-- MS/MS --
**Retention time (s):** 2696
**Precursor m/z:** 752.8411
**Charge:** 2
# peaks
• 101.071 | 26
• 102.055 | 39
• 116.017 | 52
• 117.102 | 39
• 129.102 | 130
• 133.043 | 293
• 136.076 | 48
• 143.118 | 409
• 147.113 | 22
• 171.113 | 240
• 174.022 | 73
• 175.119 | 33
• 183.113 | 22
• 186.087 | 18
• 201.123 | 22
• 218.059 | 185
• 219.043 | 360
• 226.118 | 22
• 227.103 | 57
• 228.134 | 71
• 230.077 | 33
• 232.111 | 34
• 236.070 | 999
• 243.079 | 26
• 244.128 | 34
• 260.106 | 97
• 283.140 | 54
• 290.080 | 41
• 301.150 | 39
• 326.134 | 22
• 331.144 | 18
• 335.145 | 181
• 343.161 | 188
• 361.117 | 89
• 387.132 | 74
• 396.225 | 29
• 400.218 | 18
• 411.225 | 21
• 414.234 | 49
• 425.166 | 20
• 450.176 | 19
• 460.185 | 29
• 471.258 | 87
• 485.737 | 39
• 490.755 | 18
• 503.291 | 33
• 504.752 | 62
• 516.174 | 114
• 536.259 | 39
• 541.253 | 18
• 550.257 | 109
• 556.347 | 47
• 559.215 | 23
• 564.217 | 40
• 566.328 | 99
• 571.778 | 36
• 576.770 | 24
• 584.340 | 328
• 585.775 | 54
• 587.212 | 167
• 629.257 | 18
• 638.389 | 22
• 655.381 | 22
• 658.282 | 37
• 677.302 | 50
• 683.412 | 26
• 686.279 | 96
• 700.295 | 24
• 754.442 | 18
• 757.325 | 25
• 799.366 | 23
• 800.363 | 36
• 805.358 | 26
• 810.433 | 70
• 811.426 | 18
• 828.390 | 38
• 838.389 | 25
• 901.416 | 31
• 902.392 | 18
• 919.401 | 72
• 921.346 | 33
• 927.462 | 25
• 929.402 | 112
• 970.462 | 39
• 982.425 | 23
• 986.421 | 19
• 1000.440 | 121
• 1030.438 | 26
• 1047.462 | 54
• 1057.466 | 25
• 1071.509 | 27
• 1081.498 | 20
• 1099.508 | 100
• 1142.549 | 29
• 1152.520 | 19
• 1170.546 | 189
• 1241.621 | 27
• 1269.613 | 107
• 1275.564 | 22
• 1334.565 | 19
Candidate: AVGDKLPEC[+57.0215]EAVC[+57.0215]G (99%)
Elemental formula: C61H101N17O23S2
Monoisotopic mass: 1503.6698 Da
Explained intensity: 66%
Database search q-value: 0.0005
Specificity: one end was not made by the enzyme
Residues the ladder does not order: A1-V2, P7-E8, C13-G14
Peak assignments: 102.055 immonium E; 133.043 immonium C(cam); 143.118 a2; 171.113 b2; 218.059 y2-H2O; 227.103 int. PE; 228.134 b3; 232.111 int. VC[+57.0215]-CO; 236.070 y2; 244.128 int. DK; 260.106 int. VC[+57.0215]; 290.080 int. EC[+57.0215]; 301.150 int. GDK; 331.144 int. AVC[+57.0215]; 343.161 b4; 361.117 int. C[+57.0215]EA; 387.132 int. PEC[+57.0215]; 400.218 int. VGDK; 414.234 int. GDKL; 460.185 int. C[+57.0215]EAV; 471.258 b5; 485.737 b9++; 516.174 int. PEC[+57.0215]E; 541.253 b10-H2O++; 550.257 b10++; 556.347 a6; 566.328 b6-H2O; 576.770 b11-H2O++; 584.340 b6; 585.775 b11++; 587.212 int. PEC[+57.0215]EA; 686.279 int. PEC[+57.0215]EAV; 810.433 b8; 921.346 y8; 970.462 b9; 1071.509 a10; 1081.498 b10-H2O; 1099.508 b10; 1142.549 a11; 1170.546 b11; 1241.621 a12; 1269.613 b12; 1334.565 y12

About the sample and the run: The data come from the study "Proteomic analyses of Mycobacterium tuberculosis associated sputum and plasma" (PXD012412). Species listed for the study: Mycobacterium tuberculosis and Homo sapiens. Proteins digested by filter-aided sample preparation (FASP) with trypsin; shotgun LC-MS/MS on an Ultimate 3000 nano-LC coupled to a Q Exactive mass spectrometer, data-dependent acquisition. Experimental condition: extract: FASP tryptic digest. Protein digestion was performed with trypsin. Precursors were fragmented using HCD; instrument: Q Exactive.